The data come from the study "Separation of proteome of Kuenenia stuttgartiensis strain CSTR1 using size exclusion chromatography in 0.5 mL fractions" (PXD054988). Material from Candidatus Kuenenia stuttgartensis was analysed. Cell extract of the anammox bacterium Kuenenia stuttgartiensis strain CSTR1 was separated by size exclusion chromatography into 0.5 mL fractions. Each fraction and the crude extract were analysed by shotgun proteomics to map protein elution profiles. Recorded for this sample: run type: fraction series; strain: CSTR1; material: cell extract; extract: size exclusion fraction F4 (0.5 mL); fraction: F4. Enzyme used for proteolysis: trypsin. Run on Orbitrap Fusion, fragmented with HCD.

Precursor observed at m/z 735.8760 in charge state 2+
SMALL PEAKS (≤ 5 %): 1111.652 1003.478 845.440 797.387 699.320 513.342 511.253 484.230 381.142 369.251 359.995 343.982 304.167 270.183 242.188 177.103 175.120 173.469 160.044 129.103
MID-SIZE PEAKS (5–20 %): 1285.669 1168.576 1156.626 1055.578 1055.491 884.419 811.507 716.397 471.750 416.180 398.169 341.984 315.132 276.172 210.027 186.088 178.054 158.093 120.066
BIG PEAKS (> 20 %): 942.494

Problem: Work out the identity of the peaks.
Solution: 158.09: a2 | 175.12: y1 | 186.09: b2 | 315.13: b3 | 398.17: b4-H2O | 416.18: b4 | 471.75: y8++ | 511.25: b5-H2O | 716.40: y6 | 845.44: y7 | 942.49: y8 | 1055.58: y9 | 1156.63: y10 | 1285.67: y11

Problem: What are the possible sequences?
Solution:
1. NAETLPEAEIVER [0.99]

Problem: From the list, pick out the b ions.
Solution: b2, b3 and b4.